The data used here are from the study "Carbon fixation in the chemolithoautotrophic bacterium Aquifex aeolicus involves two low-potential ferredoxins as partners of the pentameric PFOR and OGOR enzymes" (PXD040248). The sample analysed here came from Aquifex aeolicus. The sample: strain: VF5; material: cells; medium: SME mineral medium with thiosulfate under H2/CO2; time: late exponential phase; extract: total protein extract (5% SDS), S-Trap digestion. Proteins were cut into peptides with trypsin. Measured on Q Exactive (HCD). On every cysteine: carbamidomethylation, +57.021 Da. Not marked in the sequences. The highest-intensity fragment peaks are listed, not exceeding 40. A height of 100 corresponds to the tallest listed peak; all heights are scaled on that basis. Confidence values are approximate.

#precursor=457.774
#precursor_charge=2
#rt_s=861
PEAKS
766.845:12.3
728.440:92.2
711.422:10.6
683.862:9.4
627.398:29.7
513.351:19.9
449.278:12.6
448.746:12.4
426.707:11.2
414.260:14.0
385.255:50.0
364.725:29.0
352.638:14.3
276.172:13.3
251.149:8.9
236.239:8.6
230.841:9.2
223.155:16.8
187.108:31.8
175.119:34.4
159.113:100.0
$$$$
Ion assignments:
175.12  y1 +R
385.26  y3 +PI
513.35  y4 +K
627.40  y5 +N
728.44  y6 +T
364.73  y6 2+
414.26  y7 2+ +V
187.11  b2 +SV
711.42  y6-NH3
159.11  a2
Top candidate: SVTNKPIR - firm
Elemental formula: C39H71N13O12
Backbone bonds with an ion: 6 of 7
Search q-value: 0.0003
Protein: Beta lactamase (cphA1, O67667)
Residues: 85-92
Neutral mass: 913.533 Da
Stretches of unproven order: P6-I7